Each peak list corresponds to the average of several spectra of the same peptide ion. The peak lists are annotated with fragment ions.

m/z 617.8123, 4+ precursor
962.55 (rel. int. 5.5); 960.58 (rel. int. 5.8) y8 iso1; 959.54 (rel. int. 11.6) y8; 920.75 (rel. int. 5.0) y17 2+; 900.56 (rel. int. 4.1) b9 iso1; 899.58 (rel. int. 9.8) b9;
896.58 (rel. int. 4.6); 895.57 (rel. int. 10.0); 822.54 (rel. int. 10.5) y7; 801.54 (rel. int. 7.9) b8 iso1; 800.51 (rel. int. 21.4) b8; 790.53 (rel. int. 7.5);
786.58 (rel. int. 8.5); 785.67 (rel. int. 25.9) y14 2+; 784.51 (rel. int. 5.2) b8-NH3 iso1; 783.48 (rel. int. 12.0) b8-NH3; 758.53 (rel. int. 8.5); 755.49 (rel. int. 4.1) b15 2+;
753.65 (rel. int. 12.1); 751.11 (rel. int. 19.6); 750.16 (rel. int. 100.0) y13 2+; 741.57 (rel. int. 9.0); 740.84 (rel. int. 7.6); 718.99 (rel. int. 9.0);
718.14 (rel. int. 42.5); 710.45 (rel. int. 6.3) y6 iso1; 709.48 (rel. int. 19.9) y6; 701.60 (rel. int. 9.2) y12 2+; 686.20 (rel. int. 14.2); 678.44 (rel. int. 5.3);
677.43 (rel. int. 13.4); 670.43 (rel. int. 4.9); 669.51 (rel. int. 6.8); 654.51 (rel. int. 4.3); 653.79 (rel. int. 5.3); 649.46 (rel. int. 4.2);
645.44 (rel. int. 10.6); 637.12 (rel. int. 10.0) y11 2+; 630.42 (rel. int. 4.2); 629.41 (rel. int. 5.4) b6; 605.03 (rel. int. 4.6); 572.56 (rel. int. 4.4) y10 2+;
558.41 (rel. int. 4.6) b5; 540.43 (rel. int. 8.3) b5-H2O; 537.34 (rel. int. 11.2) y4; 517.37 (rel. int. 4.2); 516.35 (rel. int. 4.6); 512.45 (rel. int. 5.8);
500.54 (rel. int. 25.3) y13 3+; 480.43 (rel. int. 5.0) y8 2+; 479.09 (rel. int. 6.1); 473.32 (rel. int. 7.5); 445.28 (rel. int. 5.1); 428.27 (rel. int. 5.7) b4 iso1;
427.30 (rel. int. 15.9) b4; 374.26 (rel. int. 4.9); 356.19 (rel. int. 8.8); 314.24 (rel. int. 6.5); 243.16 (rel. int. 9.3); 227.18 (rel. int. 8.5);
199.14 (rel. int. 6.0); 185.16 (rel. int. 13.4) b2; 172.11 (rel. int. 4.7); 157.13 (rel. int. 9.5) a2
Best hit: IALEMAGNVAPEEALHIGDSM[+15.9949]RK
Probability correct: 99%
Chemical formula: C104H174N30O35S2 | Theoretical neutral mass: 2467.2199 Da | Bonds covered: 14 of 22 | Order not shown by the fragments: I1-A2, L3-E4, G7-N8, A14-L15, G18-D19, S20-K23

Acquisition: Organism: Zea mays. The method of fragmentation was HCD. Fragment tolerance: 0.5 m/z.